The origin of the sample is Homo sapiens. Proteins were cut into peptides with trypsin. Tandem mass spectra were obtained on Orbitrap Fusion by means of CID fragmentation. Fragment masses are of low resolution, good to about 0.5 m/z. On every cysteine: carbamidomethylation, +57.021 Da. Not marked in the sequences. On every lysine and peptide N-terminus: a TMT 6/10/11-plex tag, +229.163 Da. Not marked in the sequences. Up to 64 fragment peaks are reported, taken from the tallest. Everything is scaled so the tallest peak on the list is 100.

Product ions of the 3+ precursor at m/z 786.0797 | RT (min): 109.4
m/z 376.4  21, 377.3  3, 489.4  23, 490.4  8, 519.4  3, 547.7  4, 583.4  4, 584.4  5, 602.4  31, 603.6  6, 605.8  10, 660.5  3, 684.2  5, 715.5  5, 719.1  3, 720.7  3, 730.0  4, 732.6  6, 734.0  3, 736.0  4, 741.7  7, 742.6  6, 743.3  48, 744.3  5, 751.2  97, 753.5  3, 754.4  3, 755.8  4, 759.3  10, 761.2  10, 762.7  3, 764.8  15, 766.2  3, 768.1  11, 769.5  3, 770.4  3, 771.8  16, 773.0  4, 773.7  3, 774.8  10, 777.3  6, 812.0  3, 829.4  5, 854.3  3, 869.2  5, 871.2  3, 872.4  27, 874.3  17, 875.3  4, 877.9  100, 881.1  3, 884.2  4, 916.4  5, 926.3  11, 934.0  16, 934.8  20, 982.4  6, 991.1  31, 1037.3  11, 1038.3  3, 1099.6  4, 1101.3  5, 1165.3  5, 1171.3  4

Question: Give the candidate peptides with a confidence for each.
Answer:
* DSSNGAIYGADCSNILLK	0.99

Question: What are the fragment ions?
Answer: [(376.4, "y1"), (489.4, "y2"), (602.4, "y3"), (715.5, "y4"), (829.4, "y5"), (916.4, "y6"), (660.5, "y10^2"), (761.2, "b6"), (874.3, "b7"), (1037.3, "b8"), (764.8, "b13^2"), (877.9, "b15^2"), (934.8, "b16^2"), (991.1, "b17^2"), (584.4, "y3-18"), (743.3, "b6-18"), (377.3, "y1 isotope"), (490.4, "y2 isotope"), (603.6, "y3 isotope"), (875.3, "b7 isotope"), (1038.3, "b8 isotope")]

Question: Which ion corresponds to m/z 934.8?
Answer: Ion: b16^2. m/z: 934.8. Corresponds to the first 16 residues (DSSNGAIYGADCSNIL), charge 2+.